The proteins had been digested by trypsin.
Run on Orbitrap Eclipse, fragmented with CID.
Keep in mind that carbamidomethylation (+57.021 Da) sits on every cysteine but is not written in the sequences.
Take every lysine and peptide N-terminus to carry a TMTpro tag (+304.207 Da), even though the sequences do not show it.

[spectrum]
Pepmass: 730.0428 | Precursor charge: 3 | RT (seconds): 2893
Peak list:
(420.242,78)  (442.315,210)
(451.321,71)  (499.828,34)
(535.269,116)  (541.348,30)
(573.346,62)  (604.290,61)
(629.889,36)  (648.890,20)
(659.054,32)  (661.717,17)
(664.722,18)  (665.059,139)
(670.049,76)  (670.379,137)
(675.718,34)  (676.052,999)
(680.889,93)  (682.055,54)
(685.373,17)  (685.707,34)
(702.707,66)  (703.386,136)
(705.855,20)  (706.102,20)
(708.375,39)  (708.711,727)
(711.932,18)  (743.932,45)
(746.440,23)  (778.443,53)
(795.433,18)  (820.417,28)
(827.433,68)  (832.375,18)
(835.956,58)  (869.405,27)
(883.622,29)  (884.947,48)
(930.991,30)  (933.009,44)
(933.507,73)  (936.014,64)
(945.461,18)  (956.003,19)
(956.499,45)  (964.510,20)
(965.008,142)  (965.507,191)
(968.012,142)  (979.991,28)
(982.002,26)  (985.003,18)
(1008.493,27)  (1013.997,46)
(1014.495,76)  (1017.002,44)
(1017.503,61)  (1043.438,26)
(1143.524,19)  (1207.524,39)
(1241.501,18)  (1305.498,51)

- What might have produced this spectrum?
  DDS[Phospho]NNIM[Oxidation]DKK
Match confidence: firm

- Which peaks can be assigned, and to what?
  451.321 -> y1, 883.622 -> y2, 442.315 -> y2 2+, 499.828 -> y3 2+, 573.346 -> y4 2+, 629.889 -> y5 2+, 743.932 -> y7 2+, 827.433 -> y8 2+, 884.947 -> y9 2+, 420.242 -> b1, 535.269 -> b2, 1043.438 -> b6, 1305.498 -> b8, 869.405 -> b9 2+, 541.348 -> y4-CH4SO 2+, 711.932 -> y7-CH4SO 2+, 778.443 -> y8-H3PO4 2+, 795.433 -> y8-CH4SO 2+, 835.956 -> y9-H3PO4 2+, 604.290 -> b3-H3PO4, 832.375 -> b5-H3PO4, 945.461 -> b6-H3PO4, 1207.524 -> b8-H3PO4, 1241.501 -> b8-CH4SO, 820.417 -> b9-H3PO4 2+, 708.711 -> parent-CH4SO 3+

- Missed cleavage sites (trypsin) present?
  The count is 1, after K9.